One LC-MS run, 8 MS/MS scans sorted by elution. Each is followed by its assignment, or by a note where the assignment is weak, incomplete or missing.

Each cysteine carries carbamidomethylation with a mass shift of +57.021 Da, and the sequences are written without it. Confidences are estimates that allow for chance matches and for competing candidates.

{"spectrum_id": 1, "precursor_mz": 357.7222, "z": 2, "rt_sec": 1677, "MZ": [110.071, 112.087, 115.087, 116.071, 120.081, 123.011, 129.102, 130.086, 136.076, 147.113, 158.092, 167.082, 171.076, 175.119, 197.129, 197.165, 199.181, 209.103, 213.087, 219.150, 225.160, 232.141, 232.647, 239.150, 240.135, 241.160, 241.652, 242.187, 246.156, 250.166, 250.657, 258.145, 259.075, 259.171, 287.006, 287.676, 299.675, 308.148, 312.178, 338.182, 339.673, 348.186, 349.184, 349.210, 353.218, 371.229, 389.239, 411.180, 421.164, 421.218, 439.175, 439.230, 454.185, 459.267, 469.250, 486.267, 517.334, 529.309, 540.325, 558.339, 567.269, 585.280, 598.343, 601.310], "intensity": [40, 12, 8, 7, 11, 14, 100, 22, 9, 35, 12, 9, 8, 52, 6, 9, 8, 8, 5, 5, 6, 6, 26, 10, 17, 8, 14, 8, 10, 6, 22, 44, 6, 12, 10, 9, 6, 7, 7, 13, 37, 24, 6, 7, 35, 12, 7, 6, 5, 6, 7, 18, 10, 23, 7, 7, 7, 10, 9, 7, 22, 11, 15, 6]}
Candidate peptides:
1. RGIGVGR	50%
Measured neutral mass: 713.430 Da
Labelled peaks: imm R-NH3 at 112.09 | y1-NH3 at 158.09 | y1 at 175.12 | y2 at 232.14 | p-NH3 2+ at 349.21 | b6 at 540.33 | y6 at 558.34

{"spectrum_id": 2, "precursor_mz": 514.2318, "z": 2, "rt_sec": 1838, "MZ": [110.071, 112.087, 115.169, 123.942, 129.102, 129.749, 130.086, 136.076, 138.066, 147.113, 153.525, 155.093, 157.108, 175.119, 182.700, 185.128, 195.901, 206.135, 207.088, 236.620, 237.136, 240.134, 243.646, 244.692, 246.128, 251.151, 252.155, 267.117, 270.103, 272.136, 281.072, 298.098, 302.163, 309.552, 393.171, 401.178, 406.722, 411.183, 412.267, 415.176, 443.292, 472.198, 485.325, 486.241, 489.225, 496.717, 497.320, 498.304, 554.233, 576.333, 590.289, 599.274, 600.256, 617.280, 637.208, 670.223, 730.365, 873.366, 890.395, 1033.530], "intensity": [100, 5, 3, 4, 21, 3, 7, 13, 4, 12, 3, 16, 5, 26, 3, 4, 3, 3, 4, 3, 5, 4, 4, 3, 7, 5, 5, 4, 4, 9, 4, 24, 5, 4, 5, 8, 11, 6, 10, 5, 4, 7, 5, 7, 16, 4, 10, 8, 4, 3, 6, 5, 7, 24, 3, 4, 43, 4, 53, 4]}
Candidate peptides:
1. HCIQGPCR	99%
Mods: only the fixed ones | Chemical formula: C40H66N16O12S2 | Calculated mass: 1026.4488 Da | Measured neutral mass: 1026.449 Da | Order taken from the database: G5-C7
Labelled peaks: imm H at 110.07 | imm R-NH3 at 112.09 | y1-H2O at 157.11 | y1 at 175.12 | a2 at 270.10 | b2 at 298.10 | b3-H2O at 393.17 | b3 at 411.18 | y3-NH3 at 415.18 | y4-NH3 at 472.20 | y4 at 489.23 | y5-NH3 at 600.26 | y5 at 617.28 | y6 at 730.37 | y7-NH3 at 873.37 | y7 at 890.40

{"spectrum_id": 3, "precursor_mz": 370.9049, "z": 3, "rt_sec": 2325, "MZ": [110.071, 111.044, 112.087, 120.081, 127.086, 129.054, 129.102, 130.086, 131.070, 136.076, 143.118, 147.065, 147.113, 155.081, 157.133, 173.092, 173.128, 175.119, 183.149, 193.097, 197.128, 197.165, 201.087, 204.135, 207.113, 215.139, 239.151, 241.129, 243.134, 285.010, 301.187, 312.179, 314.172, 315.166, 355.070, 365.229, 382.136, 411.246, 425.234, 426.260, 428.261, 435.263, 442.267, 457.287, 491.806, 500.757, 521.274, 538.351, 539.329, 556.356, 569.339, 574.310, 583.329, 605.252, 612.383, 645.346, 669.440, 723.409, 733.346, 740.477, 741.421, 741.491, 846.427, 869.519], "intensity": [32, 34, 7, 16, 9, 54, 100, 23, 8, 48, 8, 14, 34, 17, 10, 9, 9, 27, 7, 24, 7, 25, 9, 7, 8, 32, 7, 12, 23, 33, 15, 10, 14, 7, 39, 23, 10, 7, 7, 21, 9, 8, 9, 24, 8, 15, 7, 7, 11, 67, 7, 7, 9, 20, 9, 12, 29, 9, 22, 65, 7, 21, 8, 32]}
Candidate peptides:
1. KIEAIVRPGK	99%
Mods: none | Chemical formula: C50H91N15O13 | Calculated mass: 1109.6921 Da | Measured neutral mass: 1109.693 Da | Order taken from the database: none
Labelled peaks: imm R-NH3 at 112.09 | y1-H2O at 129.10 | y1-NH3 at 130.09 | y1 at 147.11 | y2 at 204.14 | y3 at 301.19 | internal IEA at 314.17 | p-NH3 3+ at 365.23 | y8-H2O 2+ at 426.26 | y8 2+ at 435.26 | b4 at 442.27 | y4 at 457.29 | y9 2+ at 491.81 | y5-NH3 at 539.33 | y5 at 556.36 | y6 at 669.44 | y7 at 740.48 | y8 at 869.52

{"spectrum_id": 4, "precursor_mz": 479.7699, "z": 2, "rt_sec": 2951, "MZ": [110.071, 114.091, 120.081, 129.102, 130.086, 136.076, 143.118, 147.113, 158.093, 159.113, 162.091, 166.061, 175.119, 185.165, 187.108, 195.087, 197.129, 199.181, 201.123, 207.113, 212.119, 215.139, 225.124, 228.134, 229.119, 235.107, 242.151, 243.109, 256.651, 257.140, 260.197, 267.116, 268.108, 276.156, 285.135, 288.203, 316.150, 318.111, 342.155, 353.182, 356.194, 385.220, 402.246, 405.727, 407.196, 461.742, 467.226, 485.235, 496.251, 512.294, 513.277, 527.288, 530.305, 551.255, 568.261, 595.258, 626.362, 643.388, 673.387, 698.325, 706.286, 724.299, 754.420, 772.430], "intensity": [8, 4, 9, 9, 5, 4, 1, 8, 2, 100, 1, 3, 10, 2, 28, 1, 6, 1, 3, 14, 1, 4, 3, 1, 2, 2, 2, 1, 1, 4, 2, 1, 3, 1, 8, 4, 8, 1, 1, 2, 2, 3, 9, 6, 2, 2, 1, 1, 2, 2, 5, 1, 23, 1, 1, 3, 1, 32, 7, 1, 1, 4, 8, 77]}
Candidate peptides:
1. SVELQNLR	99%
Mods: none | Chemical formula: C40H71N13O14 | Calculated mass: 957.5243 Da | Measured neutral mass: 957.525 Da | Order taken from the database: S1-V2
Labelled peaks: y1-NH3 at 158.09 | a2 at 159.11 | y1 at 175.12 | b2 at 187.11 | internal VE-CO at 201.12 | internal NL at 228.13 | internal VE at 229.12 | internal LQ at 242.15 | internal QN at 243.11 | y4-NH3 2+ at 257.14 | y2 at 288.20 | b3 at 316.15 | internal LQN at 356.19 | y3-NH3 at 385.22 | y3 at 402.25 | internal ELQN at 485.24 | y4-H2O at 512.29 | y4-NH3 at 513.28 | y4 at 530.31 | y5-NH3 at 626.36 | y5 at 643.39 | y6-H2O at 754.42 | y6 at 772.43

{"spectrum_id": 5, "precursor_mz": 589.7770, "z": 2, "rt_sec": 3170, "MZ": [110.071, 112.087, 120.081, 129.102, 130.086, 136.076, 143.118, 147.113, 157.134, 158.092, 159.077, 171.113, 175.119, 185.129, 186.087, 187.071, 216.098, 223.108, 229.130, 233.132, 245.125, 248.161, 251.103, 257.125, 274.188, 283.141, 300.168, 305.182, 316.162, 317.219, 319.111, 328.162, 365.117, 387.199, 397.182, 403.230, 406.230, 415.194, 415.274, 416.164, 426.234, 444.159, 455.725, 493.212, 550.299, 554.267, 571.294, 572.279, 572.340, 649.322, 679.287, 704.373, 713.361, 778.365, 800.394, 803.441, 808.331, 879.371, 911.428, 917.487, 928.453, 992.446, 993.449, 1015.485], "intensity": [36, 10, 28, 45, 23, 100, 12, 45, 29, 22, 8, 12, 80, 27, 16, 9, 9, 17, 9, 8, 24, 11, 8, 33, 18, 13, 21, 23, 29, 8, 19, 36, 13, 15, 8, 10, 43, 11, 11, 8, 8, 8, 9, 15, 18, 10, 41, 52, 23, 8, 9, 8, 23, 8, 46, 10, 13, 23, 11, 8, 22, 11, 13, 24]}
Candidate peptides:
1. YSQSYFEVR	99%
Mods: none | Chemical formula: C54H75N13O17 | Calculated mass: 1177.5404 Da | Measured neutral mass: 1177.539 Da | Order taken from the database: none
Labelled peaks: imm R-NH3 at 112.09 | imm F at 120.08 | imm Y at 136.08 | y1-NH3 at 158.09 | y1 at 175.12 | a2 at 223.11 | b2 at 251.10 | y2 at 274.19 | y3 at 403.23 | y7-H2O 2+ at 455.73 | y4 at 550.30 | y5 at 713.36 | y6 at 800.39 | y7-NH3 at 911.43 | y7 at 928.45 | y8 at 1015.49

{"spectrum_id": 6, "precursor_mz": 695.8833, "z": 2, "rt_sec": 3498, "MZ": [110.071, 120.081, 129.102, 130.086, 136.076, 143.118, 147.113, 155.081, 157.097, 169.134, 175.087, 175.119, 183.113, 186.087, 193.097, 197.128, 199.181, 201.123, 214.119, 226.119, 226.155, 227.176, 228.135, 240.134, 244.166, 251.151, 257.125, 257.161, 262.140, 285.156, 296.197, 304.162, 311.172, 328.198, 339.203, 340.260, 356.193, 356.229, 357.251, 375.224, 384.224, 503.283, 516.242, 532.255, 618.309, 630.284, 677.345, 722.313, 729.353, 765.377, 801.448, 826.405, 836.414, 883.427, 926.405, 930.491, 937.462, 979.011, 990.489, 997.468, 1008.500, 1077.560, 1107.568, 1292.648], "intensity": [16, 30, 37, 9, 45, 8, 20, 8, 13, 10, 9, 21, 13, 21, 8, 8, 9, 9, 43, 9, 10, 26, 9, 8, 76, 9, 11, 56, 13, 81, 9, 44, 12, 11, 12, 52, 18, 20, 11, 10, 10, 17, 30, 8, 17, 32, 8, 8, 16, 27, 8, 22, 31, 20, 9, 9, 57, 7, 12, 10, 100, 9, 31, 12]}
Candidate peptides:
1. VTLFESQGSVVPK	90%
Mods: none | Chemical formula: C63H103N15O20 | Calculated mass: 1389.7504 Da | Measured neutral mass: 1389.752 Da | Order taken from the database: V1-T2, Q7-V11
Labelled peaks: imm F at 120.08 | y1-H2O at 129.10 | y1-NH3 at 130.09 | y1 at 147.11 | b2-H2O at 183.11 | b2 at 201.12 | y2-H2O at 226.16 | y2 at 244.17 | b3-H2O at 296.20 | b6 at 677.35 | y8 at 801.45 | y9 at 930.49 | y10 at 1077.56
Apparently also in the isolation window: VGGAVATAFDQIDK [z=2] - b2 at 157.10 | b3 at 214.12 | y2 at 262.14 | b4 at 285.16 | y3 at 375.22 | b5 at 384.22 | y4 at 503.28 | y5 at 618.31 | y6 at 765.38 | y7 at 836.41 | y8 at 937.46 | y9 at 1008.50 | y10 at 1107.57 | y13 at 1292.65

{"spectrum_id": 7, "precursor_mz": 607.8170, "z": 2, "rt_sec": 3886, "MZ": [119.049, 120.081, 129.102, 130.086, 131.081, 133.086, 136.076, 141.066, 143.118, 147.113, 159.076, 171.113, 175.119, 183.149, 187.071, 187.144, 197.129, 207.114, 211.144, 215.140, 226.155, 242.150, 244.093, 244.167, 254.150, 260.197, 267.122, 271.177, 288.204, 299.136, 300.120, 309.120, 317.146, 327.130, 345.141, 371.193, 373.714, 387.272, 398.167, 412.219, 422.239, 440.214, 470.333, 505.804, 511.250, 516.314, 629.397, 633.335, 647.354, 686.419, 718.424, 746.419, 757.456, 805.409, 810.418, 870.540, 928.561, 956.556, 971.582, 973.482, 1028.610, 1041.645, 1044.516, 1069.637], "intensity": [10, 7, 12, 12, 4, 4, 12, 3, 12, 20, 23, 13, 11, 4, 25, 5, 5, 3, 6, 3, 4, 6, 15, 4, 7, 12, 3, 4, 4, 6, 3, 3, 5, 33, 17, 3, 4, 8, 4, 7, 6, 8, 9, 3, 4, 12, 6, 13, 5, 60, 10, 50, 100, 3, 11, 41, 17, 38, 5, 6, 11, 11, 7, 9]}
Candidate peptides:
1. VAAYYMDILR	90%
Mods: none | Chemical formula: C56H87N13O15S | Calculated mass: 1213.6165 Da | Measured neutral mass: 1213.619 Da | Order taken from the database: V1-A2, D7-I8
Labelled peaks: imm Y at 136.08 | a2 at 143.12 | b2 at 171.11 | y1 at 175.12 | b3 at 242.15 | y2-NH3 at 271.18 | y2 at 288.20 | y4 at 516.31 | y5 at 647.35 | y6 at 810.42 | y7 at 973.48 | y8 at 1044.52
Apparently also in the isolation window: DAGTIAGLEVLR [z=2] - b2 at 187.07 | b3 at 244.09 | b4 at 345.14 | y3 at 387.27 | y5 at 629.40 | y6 at 686.42 | y7 at 757.46 | y8 at 870.54 | y9 at 971.58 | y10 at 1028.61

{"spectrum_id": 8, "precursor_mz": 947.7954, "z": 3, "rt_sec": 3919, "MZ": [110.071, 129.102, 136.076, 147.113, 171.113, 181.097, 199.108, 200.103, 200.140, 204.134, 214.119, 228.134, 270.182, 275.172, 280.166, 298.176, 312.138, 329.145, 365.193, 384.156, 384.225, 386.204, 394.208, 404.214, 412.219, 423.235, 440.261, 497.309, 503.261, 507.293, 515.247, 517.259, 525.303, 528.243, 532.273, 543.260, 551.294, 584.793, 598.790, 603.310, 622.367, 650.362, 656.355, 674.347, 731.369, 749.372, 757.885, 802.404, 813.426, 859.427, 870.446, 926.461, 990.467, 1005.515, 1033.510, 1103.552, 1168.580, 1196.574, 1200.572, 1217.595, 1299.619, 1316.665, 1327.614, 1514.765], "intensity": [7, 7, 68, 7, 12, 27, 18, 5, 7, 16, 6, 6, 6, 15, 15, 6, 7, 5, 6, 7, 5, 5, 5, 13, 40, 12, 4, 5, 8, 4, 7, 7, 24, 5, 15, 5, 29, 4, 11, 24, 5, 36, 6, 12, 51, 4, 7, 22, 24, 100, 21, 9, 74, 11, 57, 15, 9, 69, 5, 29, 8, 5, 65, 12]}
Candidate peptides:
1. SVVHQVYGYYMPTVNLMGAGAAQEAGK	99%
Mods: none | Chemical formula: C126H193N33O38S2 | Calculated mass: 2840.3626 Da | Measured neutral mass: 2840.364 Da | Order taken from the database: S1-H4, P12-T13
Labelled peaks: imm H at 110.07 | y1-H2O at 129.10 | imm Y at 136.08 | y1 at 147.11 | internal PT-CO at 171.11 | internal PT-H2O at 181.10 | internal PT at 199.11 | internal AQ at 200.10 | internal QV-CO at 200.14 | y2 at 204.13 | internal VN at 214.12 | internal QV at 228.13 | y3 at 275.17 | internal PTV-H2O at 280.17 | internal PTV at 298.18 | internal AQE at 329.15 | internal VHQ at 365.19 | internal YGY at 384.16 | y4-H2O at 386.20 | y4 at 404.21 | internal PTVN at 412.22 | b4 at 423.24 | y5-NH3 at 515.25 | b9 2+ at 517.26 | internal PTVNL at 525.30 | y5 at 532.27 | b5 at 551.29 | b10 2+ at 598.79 | y6 at 603.31 | a6 at 622.37 | b6 at 650.36 | y7 at 674.35 | y8 at 731.37 | y16-NH3 2+ at 749.37 | y16 2+ at 757.89 | y9 at 802.40 | b7 at 813.43 | y10 at 859.43 | b8 at 870.45 | b16 2+ at 926.46 | y11 at 990.47 | a9 at 1005.52 | b9 at 1033.51 | y12 at 1103.55 | a10 at 1168.58 | b10 at 1196.57 | y13-NH3 at 1200.57 | y13 at 1217.60 | a11 at 1299.62 | y14 at 1316.67 | b11 at 1327.61 | y16 at 1514.77

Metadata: Cleaved with trypsin. The instrument was Orbitrap Exploris 480, and the fragmentation method was HCD.